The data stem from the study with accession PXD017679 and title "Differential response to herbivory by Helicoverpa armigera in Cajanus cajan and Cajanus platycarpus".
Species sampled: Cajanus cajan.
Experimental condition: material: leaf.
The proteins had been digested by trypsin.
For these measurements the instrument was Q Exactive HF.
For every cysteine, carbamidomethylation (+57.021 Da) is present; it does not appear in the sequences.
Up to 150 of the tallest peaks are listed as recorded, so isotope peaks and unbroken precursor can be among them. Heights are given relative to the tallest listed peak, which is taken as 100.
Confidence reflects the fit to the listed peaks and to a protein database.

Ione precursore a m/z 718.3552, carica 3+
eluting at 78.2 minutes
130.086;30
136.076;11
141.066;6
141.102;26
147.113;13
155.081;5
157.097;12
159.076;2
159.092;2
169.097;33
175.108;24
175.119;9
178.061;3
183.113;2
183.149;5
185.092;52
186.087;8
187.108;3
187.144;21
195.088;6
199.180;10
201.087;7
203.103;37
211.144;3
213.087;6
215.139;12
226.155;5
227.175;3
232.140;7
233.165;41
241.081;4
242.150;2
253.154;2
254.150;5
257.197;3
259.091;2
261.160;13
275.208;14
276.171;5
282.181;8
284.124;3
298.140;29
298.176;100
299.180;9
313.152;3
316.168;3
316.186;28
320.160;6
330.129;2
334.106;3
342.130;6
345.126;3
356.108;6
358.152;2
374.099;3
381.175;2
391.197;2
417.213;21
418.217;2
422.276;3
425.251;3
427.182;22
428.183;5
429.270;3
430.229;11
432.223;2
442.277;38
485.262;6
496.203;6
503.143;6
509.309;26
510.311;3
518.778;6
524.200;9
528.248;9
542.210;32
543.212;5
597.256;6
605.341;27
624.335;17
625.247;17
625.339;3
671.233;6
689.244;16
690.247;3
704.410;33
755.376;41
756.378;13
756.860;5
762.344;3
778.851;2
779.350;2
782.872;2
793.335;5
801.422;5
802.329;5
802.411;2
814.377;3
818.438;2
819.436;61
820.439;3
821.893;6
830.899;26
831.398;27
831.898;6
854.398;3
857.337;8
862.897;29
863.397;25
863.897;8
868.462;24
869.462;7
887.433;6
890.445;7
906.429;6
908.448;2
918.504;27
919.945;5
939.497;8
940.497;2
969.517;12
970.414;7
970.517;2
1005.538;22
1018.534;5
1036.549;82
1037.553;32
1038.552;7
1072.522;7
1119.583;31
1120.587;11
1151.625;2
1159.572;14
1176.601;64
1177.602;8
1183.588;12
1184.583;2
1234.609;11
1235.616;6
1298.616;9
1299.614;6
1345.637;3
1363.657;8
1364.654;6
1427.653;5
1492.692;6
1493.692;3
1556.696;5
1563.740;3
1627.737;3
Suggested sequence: TTILPAEEDM(ox)PAIMDSFKK
Est. probability: 99%
Other contenders: n/a
Modified residues: oxidation on M10; Elemental formula: C94H153N21O32S2; Calculated monoisotopic mass: 2152.0432 Da; Mass error: +0.3 ppm; Explained intensity: 55%; Bond coverage: 17 of 18; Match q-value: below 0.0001; Protein match: Alanine aminotransferase 2 (KK1_012566, A0A151TGW4)
Labelled peaks: 130.086 y1-NH3; 147.113 y1; 175.108 a2; 185.092 b2-H2O; 203.103 b2; 257.197 y2-H2O; 275.208 y2; 282.181 LPA internal; 298.140 PAE internal; 298.176 b3-H2O; 299.180 b3-H2O iso1; 316.168 AIM internal; 316.186 b3; 330.129 AEE internal; 334.106 MDS internal; 422.276 y3; 427.182 PAEE internal; 428.183 PAEE internal iso1; 429.270 b4; 509.309 y4; 510.311 y4 iso1; 518.778 y9^2+; 528.248 PAIMD internal; 542.210 PAEED internal; 543.212 PAEED internal iso1; 624.335 y5; 625.339 y5 iso1; 689.244 PAEEDM(ox) internal; 690.247 PAEEDM(ox) internal iso1; 755.376 y6; 756.378 y6 iso1; 778.851 y13^2+; 779.350 y13^2+ iso1; 814.377 y14^2+; 830.899 y15-CH4SO^2+; 831.398 y15-CH4SO^2+ iso1; 831.898 y15-CH4SO^2+ iso2; 862.897 y15^2+; 863.397 y15^2+ iso1; 863.897 y15^2+ iso2; 868.462 y7; 869.462 y7 iso1; 939.497 y8; 940.497 y8 iso1; 1018.534 y9-H2O; 1036.549 y9; 1037.553 y9 iso1; 1038.552 y9 iso2; 1119.583 y10-CH4SO; 1120.587 y10-CH4SO iso1; 1183.588 y10; 1184.583 y10 iso1; 1234.609 y11-CH4SO; 1235.616 y11-CH4SO iso1; 1298.616 y11; 1299.614 y11 iso1; 1363.657 y12-CH4SO; 1364.654 y12-CH4SO iso1; 1427.653 y12; 1492.692 y13-CH4SO; 1493.692 y13-CH4SO iso1; 1556.696 y13; 1563.740 y14-CH4SO; 1627.737 y14